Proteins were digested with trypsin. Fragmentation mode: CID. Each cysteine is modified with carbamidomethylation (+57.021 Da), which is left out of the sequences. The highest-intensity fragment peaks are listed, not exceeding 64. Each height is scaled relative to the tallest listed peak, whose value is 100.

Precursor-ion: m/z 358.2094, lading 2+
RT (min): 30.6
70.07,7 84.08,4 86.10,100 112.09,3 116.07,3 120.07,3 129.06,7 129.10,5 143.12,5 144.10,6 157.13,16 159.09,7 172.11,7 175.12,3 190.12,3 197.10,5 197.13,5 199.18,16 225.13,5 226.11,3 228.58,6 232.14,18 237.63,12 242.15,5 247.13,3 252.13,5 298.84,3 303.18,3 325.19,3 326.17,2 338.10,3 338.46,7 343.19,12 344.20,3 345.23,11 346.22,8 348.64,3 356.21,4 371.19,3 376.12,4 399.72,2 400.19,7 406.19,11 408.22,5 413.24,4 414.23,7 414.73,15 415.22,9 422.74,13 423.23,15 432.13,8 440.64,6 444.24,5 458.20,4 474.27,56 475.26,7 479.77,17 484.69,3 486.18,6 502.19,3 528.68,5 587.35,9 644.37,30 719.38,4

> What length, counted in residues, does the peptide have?
7 amino acid residues.

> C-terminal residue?
Arginine, R.

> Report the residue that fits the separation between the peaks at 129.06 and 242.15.
Gap of 113.09 observed, consistent with residue mass 113.08 for leucine or isoleucine (L/I).

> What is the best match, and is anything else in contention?
AGLEIGR
ID confidence: 0.99
Competing matches: n/a

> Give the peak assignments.
86.10 (immonium L/I), 112.09 (immonium R-NH3), 129.06 (b(2)), 175.12 (y(1)), 232.14 (y(2)), 237.63 (y(4)^2), 242.15 (b(3)), 345.23 (y(3)), 371.19 (b(4)), 474.27 (y(4)), 587.35 (y(5)), 644.37 (y(6))

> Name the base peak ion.
The peak at m/z 86.10 is assigned to immonium L/I, which represents the immonium ion of leucine or isoleucine.

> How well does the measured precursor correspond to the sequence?
Error in ppm: +2.5 (calculated m/z 358.2085).